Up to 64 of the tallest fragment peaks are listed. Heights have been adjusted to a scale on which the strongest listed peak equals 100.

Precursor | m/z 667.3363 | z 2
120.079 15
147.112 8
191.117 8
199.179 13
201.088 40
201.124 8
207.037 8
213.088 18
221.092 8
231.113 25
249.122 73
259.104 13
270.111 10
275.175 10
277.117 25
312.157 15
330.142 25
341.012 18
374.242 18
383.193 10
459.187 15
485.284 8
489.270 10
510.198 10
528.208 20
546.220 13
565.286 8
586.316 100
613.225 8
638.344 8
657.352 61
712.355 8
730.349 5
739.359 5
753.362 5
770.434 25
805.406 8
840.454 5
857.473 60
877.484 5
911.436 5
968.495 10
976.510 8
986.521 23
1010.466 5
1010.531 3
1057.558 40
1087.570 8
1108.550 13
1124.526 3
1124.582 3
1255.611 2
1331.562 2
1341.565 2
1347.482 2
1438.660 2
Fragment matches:
m/z 147.11: y1
m/z 275.18: y2
m/z 374.24: y3
m/z 489.27: y4
m/z 586.32: y5
m/z 657.35: y6
m/z 770.43: y7
m/z 857.47: y8
m/z 986.52: y9
m/z 1057.56: y10
m/z 277.12: b2
m/z 840.45: y8-NH3
m/z 968.50: y9-H2O
m/z 259.10: b2-H2O
m/z 330.14: b3-H2O
m/z 459.19: b4-H2O
m/z 546.22: b5-H2O
m/z 730.35: b7-H2O
m/z 249.12: a2
m/z 201.09: internal-AE
m/z 201.12: internal-SL
m/z 213.09: internal-PD
m/z 312.16: internal-PDV
m/z 383.19: internal-APDV
m/z 120.08: immonium F
Interpretation: EFAESLAPDVQK
Estimated confidence: 99%
Mods: none
Formula: C59H92N14O21
Monoisotopic mass: 1332.6561 Da
Intensity explained: 73%
From protein: AP-2 complex subunit alpha (LOC101491704, A0A1S2XG74)
Species: Cicer arietinum
Order not shown by the fragments: E1-F2

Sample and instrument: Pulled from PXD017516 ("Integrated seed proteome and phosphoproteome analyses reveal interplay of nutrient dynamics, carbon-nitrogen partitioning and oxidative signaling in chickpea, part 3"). Sample source (organism): Cicer arietinum. Phenol extraction with methanolic ammonium acetate precipitation, TFE-based in-solution trypsin digestion, TiO2 phosphopeptide enrichment; LC-MS/MS on TripleTOF 6600. Proteins were digested with trypsin. Note that the instrument was TripleTOF 6600.